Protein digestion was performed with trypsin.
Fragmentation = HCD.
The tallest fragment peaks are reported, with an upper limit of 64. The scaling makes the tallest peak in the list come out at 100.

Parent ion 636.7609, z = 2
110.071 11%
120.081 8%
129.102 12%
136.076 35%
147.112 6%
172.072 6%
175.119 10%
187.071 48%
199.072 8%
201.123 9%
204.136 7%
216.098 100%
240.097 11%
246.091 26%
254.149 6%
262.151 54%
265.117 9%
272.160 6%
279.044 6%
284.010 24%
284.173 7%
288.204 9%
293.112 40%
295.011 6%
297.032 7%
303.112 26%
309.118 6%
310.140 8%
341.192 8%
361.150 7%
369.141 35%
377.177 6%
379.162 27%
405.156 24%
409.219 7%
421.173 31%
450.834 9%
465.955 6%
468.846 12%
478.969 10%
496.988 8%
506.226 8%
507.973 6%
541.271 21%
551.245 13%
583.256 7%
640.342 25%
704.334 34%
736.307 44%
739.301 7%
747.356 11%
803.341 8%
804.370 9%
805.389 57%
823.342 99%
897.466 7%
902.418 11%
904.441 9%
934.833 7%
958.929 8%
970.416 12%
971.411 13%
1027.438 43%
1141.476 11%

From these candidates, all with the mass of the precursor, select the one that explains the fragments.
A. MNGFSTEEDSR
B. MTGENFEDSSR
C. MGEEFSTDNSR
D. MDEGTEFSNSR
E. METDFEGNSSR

It's A: MNGFSTEEDSR.

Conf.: 0.99
Fragment matches:
| m/z | ion |
|---|---|
| 120.08 | Imm-F |
| 175.12 | y1 |
| 246.09 | b2 |
| 262.15 | y2 |
| 303.11 | b3 |
| 377.18 | y3 |
| 506.23 | y4 |
| 736.31 | y6 |
| 823.34 | y7 |
| 970.42 | y8 |
| 971.41 | y8 isotope |
| 1027.44 | y9 |
| 1141.48 | y10 |